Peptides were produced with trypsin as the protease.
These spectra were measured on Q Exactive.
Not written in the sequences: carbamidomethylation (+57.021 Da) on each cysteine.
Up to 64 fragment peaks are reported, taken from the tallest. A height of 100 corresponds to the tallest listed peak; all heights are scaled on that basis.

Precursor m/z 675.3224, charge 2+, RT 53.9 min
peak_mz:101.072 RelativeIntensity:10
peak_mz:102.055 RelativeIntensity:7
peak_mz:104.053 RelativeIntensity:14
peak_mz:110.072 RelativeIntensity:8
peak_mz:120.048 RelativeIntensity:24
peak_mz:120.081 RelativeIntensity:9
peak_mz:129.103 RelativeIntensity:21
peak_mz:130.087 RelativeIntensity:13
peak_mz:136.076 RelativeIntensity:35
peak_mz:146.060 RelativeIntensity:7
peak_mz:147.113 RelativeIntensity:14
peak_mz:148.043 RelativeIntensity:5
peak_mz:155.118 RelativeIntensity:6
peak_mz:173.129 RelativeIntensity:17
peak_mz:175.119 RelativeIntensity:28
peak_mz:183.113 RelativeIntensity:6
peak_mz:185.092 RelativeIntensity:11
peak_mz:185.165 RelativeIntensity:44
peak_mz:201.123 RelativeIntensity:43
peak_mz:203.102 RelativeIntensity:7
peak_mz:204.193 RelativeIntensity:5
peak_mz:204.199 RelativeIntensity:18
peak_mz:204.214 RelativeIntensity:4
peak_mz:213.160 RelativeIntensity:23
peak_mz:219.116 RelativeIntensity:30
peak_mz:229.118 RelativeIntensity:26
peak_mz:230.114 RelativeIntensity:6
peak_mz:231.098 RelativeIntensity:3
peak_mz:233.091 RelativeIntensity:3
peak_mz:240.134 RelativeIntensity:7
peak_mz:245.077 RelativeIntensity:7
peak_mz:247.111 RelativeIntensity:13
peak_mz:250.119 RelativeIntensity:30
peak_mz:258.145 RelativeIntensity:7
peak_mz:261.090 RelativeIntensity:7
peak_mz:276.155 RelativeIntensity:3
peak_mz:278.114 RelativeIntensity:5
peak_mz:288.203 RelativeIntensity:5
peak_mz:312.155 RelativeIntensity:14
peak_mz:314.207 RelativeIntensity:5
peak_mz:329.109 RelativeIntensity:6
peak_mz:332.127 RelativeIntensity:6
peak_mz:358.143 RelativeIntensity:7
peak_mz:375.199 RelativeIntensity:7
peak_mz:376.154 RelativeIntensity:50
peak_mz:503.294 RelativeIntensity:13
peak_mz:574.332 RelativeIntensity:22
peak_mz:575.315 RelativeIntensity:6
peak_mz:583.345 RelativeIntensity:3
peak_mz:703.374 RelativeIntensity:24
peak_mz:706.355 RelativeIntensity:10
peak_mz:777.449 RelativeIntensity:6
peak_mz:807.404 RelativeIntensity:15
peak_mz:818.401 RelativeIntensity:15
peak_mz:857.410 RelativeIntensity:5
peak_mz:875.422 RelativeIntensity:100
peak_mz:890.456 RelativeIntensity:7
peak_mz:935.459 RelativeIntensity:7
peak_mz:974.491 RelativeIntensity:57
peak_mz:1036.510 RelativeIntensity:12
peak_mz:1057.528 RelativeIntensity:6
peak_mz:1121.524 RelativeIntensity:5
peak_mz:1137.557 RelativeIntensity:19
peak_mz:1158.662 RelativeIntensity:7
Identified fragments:
175.12  y1
288.20  y2
503.29  y4
574.33  y5
703.37  y6
818.40  y7
875.42  y8
974.49  y9
1121.52  y10
229.12  b2
376.15  b3
857.41  y8-18
1057.53  y10-64
312.16  b3-64
358.14  b3-18
201.12  a2
219.12  int. M[+15.9949]V-28
245.08  int. DE
247.11  int. M[+15.9949]V
101.07  Imm-Q
102.06  Imm-E
104.05  Imm-M
Sequences that fit:
1. DLM[+15.9949]VGDEASQLR 99%
Chemical formula: C54H92N16O22S
Monoisotopic mass: 1348.6293 Da
Error: +0.7 ppm
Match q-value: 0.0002
Observed mass: 1348.630 Da
Residues the ladder does not order: D1-L2, S9-Q10